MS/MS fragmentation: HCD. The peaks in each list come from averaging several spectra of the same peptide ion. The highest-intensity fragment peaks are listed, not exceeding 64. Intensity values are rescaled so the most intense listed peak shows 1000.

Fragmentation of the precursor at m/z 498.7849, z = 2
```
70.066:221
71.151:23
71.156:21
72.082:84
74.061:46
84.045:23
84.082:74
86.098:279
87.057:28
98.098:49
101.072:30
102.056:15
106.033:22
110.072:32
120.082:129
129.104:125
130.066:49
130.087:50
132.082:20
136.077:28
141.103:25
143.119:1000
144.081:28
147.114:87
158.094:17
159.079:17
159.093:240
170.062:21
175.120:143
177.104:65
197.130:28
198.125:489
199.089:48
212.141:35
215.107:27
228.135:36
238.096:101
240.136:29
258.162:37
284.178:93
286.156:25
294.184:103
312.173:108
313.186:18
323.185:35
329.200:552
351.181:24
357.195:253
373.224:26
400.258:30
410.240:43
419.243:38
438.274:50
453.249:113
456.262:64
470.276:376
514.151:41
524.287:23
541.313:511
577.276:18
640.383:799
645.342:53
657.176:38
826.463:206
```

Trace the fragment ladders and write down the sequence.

The precursor appears at m/z 498.7849 with charge 2+; its neutral mass is 995.555 Da.

y series read C-terminus first; origin at water plus a proton (19.018):
y1 175.120: +156.102 = R
y3 373.224: +198.104 = possibly P + T (order not shown)
y4 470.276: +97.052 = P
y5 541.313: +71.037 = A
y6 640.383: +99.070 = V
y7 826.463: +186.080 = W
Last y ion to whole peptide (MH+): 170.10 = possibly A + V, or G + L/I (order not shown)

In the b series, reading runs from the N-terminus and begins at a proton (1.007):
b(n) 357.195: +356.188 = a gap that this step does not resolve
b(n) 456.262: +99.067 = V

The steps fix {170.10}WVAP{198.104}R, where a mass stands for residues that they leave open.

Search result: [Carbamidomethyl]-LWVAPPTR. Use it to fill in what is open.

170.10 = [Carbamidomethyl]-L (calculated 170.106)
198.104 = PT (calculated 198.100)
Calculated mass 995.555 Da; observed 995.555 Da.

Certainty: 99%
Peaks accounted for: immonium P (70.066); immonium V (72.082); immonium T (74.061); immonium L/I (86.098); a1 (143.119); y1-NH3 (158.094); immonium W (159.093); y1 (175.120); y2-H2O (258.162); int(WV) (286.156); a2 (329.200); b2 (357.195); y3 (373.224); y4-NH3 (453.249); b3 (456.262); y4 (470.276); y5-NH3 (524.287); y5 (541.313); y6 (640.383); y7 (826.463)